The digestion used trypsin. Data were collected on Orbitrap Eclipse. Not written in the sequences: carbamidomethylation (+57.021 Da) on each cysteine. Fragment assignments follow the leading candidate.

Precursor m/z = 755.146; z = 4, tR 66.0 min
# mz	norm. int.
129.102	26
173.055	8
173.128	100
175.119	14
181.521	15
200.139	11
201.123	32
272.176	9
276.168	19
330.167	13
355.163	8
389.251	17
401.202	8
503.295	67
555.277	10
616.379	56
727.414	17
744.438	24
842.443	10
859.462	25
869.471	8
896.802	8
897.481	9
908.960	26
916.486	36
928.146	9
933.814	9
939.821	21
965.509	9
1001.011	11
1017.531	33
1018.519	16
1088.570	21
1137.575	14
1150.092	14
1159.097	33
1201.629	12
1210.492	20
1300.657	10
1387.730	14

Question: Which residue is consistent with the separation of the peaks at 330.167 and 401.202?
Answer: Spacing 71.035 -> alanine (A), residue mass 71.037.

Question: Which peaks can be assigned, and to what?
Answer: internal-GD at 173.055 | a2 at 173.128 | y1 at 175.119 | internal-AK at 200.139 | b2 at 201.123 | y2 at 276.168 | b3 at 330.167 | y3 at 389.251 | b4 at 401.202 | y4 at 503.295 | b6-18 at 555.277 | y5 at 616.379 | y6-17 at 727.414 | y6 at 744.438 | y7-17 at 842.443 | y7 at 859.462 | b9 at 869.471 | y26(3+) at 896.802 | b18(2+) at 908.960 | y8 at 916.486 | y27(3+) at 939.821 | b19(2+) at 965.509 | b20(2+) at 1001.011 | y9 at 1017.531 | y19(2+) at 1018.519 | y10 at 1088.570 | b23(2+) at 1137.575 | y22-18(2+) at 1150.092 | y22(2+) at 1159.097 | y25-17(2+) at 1300.657 | y13 at 1387.730

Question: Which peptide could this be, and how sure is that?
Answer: SIEATAKPALSSSCVKGELATGDQLNITR
Match confidence: 99%

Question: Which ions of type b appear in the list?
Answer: b2, b3, b4, b9, b18, b19, b20 and b23.

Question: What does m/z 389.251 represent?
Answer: The peak at m/z 389.251 is the ion y3, which here means the last 3 residues (ITR), charge 1+.